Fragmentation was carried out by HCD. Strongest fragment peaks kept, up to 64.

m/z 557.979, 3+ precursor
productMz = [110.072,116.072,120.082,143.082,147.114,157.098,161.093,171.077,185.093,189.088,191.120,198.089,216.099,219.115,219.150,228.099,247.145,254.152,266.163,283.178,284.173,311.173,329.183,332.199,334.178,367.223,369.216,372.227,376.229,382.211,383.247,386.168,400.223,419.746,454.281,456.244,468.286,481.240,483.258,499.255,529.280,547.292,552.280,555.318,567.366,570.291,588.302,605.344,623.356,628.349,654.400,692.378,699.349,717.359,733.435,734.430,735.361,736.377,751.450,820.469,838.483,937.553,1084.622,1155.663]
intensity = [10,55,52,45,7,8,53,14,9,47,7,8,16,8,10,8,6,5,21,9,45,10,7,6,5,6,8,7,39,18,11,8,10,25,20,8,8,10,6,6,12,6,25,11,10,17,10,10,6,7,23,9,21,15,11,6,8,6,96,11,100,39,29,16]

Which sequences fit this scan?
STGGTLAFVSPSLAVHK
Match probability: 0.99
Also possible: none close

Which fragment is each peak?
838.483,y8
751.450,y7
161.093,a2
120.082,immonium F
189.088,b2
284.173,y2
937.553,y9
376.229,y7^2
1084.622,y10
419.746,y8^2
654.400,y6
266.163,y2-H2O
454.281,y4
570.291,b7-H2O
1155.663,y11
216.099,TGG internal
717.359,b8-H2O
171.077,b2-H2O
383.247,y3
820.469,y8-H2O
733.435,y7-H2O
219.150,FV-CO internal
567.366,y5
110.072,immonium H
588.302,b7
605.344,PSLAVH internal
185.093,SP internal
369.216,PSLA internal
219.115,AF internal
386.168,b5-H2O
198.089,TGG-H2O internal
228.099,b3-H2O
468.286,PSLAV internal
157.098,SP-CO internal
147.114,y1
191.120,AF-CO internal
329.183,GGTL internal
247.145,FV internal
734.430,y7-NH3
332.199,LAF internal
367.223,y7-H2O^2
499.255,b6-H2O
334.178,FVS internal

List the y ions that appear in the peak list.
y1, y2, y3, y4, y5, y6, y7, y8, y9, y10 and y11.